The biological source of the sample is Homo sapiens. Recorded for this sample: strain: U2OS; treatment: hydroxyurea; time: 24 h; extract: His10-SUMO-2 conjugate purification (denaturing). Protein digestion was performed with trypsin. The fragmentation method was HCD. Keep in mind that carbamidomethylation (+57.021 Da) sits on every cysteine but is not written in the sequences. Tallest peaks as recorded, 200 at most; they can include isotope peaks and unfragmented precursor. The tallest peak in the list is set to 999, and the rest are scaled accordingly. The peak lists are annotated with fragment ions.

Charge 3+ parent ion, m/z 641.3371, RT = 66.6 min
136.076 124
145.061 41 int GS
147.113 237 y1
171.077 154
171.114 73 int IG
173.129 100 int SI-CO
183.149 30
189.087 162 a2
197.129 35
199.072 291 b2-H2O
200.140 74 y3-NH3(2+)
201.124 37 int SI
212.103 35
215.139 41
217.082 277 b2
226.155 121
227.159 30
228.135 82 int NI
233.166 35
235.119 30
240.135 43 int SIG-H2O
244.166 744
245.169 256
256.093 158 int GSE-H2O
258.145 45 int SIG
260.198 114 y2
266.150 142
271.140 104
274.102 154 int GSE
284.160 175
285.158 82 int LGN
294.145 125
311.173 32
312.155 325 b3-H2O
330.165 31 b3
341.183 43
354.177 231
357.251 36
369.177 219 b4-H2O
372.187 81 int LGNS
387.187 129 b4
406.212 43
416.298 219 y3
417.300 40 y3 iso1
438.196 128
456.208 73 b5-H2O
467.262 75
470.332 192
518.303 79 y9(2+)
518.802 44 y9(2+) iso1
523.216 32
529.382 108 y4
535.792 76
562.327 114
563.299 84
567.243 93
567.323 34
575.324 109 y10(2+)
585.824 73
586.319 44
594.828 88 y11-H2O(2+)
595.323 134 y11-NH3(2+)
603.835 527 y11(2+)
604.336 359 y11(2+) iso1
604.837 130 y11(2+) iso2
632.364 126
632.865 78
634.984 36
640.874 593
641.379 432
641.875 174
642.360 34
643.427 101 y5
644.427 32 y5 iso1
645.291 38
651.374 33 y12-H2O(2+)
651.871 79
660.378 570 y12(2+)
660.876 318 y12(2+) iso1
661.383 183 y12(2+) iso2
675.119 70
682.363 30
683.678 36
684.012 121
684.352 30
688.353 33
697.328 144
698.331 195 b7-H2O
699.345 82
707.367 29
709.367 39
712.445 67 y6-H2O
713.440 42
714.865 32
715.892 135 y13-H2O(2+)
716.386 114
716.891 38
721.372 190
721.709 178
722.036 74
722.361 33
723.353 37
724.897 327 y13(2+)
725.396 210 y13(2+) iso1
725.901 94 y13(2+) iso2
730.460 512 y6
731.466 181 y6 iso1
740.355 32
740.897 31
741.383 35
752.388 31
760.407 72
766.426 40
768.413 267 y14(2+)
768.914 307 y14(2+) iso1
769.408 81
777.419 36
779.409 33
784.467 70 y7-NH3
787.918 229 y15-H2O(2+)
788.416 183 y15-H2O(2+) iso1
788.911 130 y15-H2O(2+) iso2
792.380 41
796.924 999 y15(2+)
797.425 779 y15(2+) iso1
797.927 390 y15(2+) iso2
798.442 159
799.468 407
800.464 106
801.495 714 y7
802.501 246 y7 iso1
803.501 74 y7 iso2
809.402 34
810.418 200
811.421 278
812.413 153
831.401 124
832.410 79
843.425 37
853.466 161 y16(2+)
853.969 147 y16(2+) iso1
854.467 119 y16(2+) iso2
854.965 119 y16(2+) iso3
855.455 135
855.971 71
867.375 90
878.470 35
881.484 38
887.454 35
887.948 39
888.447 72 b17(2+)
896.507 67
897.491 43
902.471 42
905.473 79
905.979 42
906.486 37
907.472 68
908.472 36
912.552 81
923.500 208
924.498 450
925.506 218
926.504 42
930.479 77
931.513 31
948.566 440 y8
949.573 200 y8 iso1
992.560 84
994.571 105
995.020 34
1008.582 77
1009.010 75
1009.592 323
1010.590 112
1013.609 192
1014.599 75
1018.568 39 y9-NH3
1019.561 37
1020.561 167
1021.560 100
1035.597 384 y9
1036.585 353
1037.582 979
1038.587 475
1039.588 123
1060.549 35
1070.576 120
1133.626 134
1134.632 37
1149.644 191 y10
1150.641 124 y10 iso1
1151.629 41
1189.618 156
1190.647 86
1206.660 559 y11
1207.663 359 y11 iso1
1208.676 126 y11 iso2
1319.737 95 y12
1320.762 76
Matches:
1. ESIGSELGNSFASNIRIK	99%
PTMs: none | Molecular formula: C82H136N24O29 | Share of listed intensity explained: 51% | Taxon: Homo sapiens | Measured neutral mass: 1920.989 Da | Residues the ladder does not order: E1-S2